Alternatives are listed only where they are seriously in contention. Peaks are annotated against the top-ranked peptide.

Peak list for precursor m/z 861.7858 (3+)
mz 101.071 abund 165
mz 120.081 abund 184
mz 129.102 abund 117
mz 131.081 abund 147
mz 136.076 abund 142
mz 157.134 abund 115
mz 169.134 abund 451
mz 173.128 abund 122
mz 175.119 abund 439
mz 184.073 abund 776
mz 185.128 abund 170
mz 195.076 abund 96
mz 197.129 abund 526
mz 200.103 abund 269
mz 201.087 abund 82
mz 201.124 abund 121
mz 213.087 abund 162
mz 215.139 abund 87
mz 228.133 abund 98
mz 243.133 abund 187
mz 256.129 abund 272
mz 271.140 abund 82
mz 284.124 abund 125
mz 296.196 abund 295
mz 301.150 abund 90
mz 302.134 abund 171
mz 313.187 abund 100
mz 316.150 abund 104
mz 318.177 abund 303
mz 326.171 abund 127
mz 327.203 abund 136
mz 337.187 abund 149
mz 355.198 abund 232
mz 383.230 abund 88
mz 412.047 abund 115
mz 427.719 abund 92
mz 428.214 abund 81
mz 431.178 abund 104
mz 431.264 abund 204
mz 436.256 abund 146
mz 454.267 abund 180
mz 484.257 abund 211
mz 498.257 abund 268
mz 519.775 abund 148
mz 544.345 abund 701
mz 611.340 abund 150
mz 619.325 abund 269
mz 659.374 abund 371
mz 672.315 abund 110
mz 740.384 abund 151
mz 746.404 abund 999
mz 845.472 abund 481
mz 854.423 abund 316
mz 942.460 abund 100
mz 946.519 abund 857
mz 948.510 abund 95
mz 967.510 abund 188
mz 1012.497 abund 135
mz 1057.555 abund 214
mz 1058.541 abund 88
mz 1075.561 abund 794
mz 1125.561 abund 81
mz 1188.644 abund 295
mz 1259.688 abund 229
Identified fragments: 175.119 y1 +R; 318.177 y2 +E(me); 431.264 y3 +L; 544.345 y4 +L; 659.374 y5 +D; 746.404 y6 +S; 845.472 y7 +V; 946.519 y8 +T; 1075.561 y9 +E; 1188.644 y10 +L; 1259.688 y11 +A; 256.129 b3 +SAP; 355.198 b4 +V; 454.267 b5 +V; 1012.497 b10; 301.150 y2-NH3; 1057.555 y9-H2O; 1058.541 y9-NH3; 337.187 b4-H2O; 436.256 b5-H2O; 131.081 a2; 228.133 a3; 327.203 a4; 157.134 internal-LA-CO; 169.134 internal-PV-CO; 173.128 internal-TV-CO; 185.128 internal-LA; 197.129 internal-PV; 200.103 internal-AQ; 201.124 internal-TV; 215.139 internal-IE-CO; 243.133 internal-IE; 271.140 internal-AQA; 284.124 internal-VSD-H2O; 296.196 internal-PVV; 302.134 internal-VSD; 313.187 internal-LAQ; 316.150 internal-SDI; 383.230 internal-PVVS; 428.214 internal-ENLA; 498.257 internal-PVVSD; 611.340 internal-PVVSDI; 101.071 immonium Q
Candidate: SAPVVSDIENLAQALETVSDLLE(me)R
Assignment confidence: 90%
PTMs: methylation on E23 | Precursor mass error: -3.2 ppm | Share of listed intensity explained: 75% | Cleavages seen: 15 of 23 | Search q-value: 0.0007 | Protein's organism: Neurospora crassa | Observed mass: 2582.336 Da | Order not shown by the fragments: S1-P3, S6-N10, L11-Q13

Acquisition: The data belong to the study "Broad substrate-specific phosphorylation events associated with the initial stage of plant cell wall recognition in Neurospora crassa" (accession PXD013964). The sample was taken from Neurospora crassa. Conditions of this sample: strain: FGSC 2489; genotype: wild type; medium: Vogel's salts, pre-grown on 2% sucrose; treatment: glucomannodextrins; dose: 2 mM; time: 2 minute. Protease for the digest: trypsin. The instrument was Q Exactive.